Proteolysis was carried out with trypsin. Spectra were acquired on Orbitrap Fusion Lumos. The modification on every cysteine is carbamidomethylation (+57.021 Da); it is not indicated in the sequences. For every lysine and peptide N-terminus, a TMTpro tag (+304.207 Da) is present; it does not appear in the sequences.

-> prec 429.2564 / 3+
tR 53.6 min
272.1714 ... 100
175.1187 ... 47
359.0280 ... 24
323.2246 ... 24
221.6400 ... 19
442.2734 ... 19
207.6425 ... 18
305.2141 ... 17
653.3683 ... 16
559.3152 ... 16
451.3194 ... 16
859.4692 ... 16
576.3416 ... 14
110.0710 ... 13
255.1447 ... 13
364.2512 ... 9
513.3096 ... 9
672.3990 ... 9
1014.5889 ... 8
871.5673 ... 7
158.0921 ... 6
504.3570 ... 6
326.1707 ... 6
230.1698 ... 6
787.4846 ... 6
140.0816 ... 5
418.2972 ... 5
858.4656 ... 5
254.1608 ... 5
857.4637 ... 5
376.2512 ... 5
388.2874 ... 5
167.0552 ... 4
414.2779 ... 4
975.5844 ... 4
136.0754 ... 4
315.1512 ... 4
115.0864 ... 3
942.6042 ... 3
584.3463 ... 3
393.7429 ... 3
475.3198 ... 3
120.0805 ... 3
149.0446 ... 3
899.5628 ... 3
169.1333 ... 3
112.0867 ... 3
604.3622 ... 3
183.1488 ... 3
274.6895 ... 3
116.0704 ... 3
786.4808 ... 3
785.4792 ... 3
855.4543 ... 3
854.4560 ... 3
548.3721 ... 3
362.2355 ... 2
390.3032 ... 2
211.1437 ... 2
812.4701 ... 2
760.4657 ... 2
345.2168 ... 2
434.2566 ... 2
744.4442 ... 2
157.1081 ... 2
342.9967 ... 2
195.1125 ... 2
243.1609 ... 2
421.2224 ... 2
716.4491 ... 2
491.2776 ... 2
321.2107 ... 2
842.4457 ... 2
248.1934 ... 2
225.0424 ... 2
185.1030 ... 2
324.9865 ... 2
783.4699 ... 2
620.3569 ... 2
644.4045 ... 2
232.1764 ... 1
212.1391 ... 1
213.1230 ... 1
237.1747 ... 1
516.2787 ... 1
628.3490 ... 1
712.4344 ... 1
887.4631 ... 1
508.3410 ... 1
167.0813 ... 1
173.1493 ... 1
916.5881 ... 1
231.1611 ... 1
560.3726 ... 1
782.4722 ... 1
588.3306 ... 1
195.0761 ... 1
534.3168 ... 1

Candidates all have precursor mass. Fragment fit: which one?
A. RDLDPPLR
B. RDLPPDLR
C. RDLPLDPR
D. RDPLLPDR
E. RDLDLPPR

Select C (RDLPLDPR).

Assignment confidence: 99%
Fragment assignments:
  112.09 immonium R-NH3
  157.11 y1-H2O
  158.09 y1-NH3
  175.12 y1
  231.16 b1++
  254.16 y2-H2O
  255.14 y2-NH3
  272.17 y2
  305.21 whole tag
  326.17 internal DLP
  345.22 b3++
  393.74 b4++
  559.32 b2-NH3
  576.34 b2
  672.40 b3-NH3
  786.48 b4
  871.57 a5
  899.56 b5
  1014.59 b6